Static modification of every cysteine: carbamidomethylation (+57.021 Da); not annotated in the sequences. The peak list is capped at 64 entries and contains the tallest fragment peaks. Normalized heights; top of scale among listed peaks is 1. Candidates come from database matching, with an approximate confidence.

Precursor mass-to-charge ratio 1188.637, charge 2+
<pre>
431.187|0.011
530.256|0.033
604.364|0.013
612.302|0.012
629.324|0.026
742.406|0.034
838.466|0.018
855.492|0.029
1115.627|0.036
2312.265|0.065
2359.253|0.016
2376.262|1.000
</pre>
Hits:
  SNTQVVLLSATM[+15.9949]PSDVLEVTKK (confidence 0.90)
Modifications: oxidation on M12 | Molecular formula: C102H178N26O36S | Monoisotopic mass: 2375.2618 Da | Neutral mass: 2375.259 Da | Order taken from the database: S1-Q4, S9-M12, P13-L17, E18-K22
Fragment matches: 2376.26 precursor, 1115.63 y10, 742.41 b7, 530.26 b5, 855.49 b8, 629.32 b6, 838.47 b8-17, 604.36 y5, 612.30 b6-17, 431.19 b4

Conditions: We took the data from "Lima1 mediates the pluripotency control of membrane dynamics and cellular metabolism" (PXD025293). Sample source (organism): Mus musculus. Sample conditions: treatment: proximity-dependent biotinylation of Lima1 interactors; extract: anti-biotin antibody enrichment of biotinylated peptides. Proteins were subjected to digestion with trypsin. What were the spectra measured on? timsTOF Pro. Fragment m/z values are singly charged equivalents where a charge could be assigned, and as recorded otherwise.